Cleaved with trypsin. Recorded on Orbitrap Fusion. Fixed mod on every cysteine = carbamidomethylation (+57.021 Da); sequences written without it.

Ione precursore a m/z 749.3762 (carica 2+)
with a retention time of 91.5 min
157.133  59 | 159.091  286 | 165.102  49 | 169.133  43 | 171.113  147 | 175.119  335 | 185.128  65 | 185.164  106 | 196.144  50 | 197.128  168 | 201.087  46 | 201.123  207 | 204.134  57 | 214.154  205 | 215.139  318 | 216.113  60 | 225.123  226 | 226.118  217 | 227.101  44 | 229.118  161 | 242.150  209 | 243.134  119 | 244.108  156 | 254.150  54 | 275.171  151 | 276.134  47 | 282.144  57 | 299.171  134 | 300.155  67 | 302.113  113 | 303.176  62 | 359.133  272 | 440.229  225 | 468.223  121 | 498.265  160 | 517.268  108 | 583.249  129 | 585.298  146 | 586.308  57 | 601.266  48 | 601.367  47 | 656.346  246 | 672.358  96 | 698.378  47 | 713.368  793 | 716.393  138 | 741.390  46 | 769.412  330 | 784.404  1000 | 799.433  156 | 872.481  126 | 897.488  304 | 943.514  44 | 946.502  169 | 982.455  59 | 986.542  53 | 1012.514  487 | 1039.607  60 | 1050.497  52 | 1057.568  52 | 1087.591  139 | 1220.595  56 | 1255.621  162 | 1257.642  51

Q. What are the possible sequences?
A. ELGWDIAGPNAAGAR
Confidence in the match: 0.99
Runners-up: n/a

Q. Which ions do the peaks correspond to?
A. 157.133 (IA-CO internal), 159.091 (imm W), 171.113 (LG internal), 175.119 (y1), 185.128 (IA internal), 201.123 (DI-CO internal), 215.139 (a2), 216.113 (GW-CO internal), 225.123 (b2-H2O), 226.118 (AGP internal), 229.118 (DI internal), 242.150 (IAG internal), 243.134 (b2), 244.108 (GW internal), 282.144 (b3-H2O), 300.155 (b3), 302.113 (WD internal), 303.176 (y3), 359.133 (GWD internal), 468.223 (b4-H2O), 583.249 (b5-H2O), 601.266 (b5), 656.346 (y7), 713.368 (y8), 784.404 (y9), 897.488 (y10), 1012.514 (y11), 1255.621 (y13)

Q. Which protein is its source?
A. Protocatechuate 3,4-dioxygenase alpha subunit (pcaG, Q5LLI4, Ruegeria pomeroyi), residues 37 to 51.

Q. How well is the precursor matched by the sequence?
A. Referenced to the computed m/z of 749.3759, the error is +0.4 ppm.

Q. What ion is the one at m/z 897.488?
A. m/z: 897.488 | Ion: y10 | Description: the last 10 residues (IAGPNAAGAR), charge 1+